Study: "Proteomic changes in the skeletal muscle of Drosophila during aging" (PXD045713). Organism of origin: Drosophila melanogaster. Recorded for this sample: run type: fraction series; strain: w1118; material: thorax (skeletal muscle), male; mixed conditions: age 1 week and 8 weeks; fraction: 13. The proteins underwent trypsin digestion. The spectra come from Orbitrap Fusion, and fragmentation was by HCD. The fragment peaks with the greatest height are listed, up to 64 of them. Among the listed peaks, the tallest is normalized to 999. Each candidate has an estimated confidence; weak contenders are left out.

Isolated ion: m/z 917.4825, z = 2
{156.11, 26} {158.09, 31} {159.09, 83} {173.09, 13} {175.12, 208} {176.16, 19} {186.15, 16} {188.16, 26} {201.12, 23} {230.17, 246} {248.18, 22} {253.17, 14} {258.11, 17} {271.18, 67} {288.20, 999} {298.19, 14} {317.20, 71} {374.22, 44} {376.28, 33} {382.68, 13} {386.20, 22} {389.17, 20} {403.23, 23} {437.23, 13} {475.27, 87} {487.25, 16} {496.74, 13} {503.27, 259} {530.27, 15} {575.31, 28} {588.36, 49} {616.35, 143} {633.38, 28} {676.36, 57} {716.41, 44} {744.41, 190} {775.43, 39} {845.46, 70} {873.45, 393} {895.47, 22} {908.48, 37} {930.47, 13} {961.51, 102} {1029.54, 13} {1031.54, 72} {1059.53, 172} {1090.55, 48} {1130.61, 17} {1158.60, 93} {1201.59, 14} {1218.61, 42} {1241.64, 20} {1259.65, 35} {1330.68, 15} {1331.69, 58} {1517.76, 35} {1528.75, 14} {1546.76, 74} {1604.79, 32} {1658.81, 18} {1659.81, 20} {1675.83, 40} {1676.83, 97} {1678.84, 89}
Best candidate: [TMT6plex]-SGELQEWVTATDIR
Confidence: confident
Alternative assignments: none close
Formula: C77[13C]4H129N20[15N]O27
Monoisotopic mass: 1832.9471 Da
Intensity explained: 87%
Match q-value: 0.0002
Species: Drosophila melanogaster
Observed mass: 1832.950 Da
Residues whose order the peaks leave open: none
What each peak is: y1-NH3 158.09; immonium W 159.09; internal TA 173.09; y1 175.12; internal VT 201.12; intact tag 230.17; internal QE 258.11; y2-NH3 271.18; y2 288.20; b1 317.20; b2 374.22; y3-NH3 386.20; internal TATD 389.17; y3 403.23; a3 475.27; y4-NH3 487.25; b3 503.27; y5 575.31; a4 588.36; b4 616.35; y6 676.36; a5 716.41; b5 744.41; y7 775.43; a6 845.46; b6 873.45; prec-H2O^2+ 908.48; y8 961.51; a7 1031.54; b7 1059.53; y9 1090.55; a8 1130.61; b8 1158.60; y10-NH3 1201.59; y10 1218.61; b9-H2O 1241.64; b9 1259.65; b10 1330.68; y11 1331.69; y13 1517.76; b12-H2O 1528.75; b12 1546.76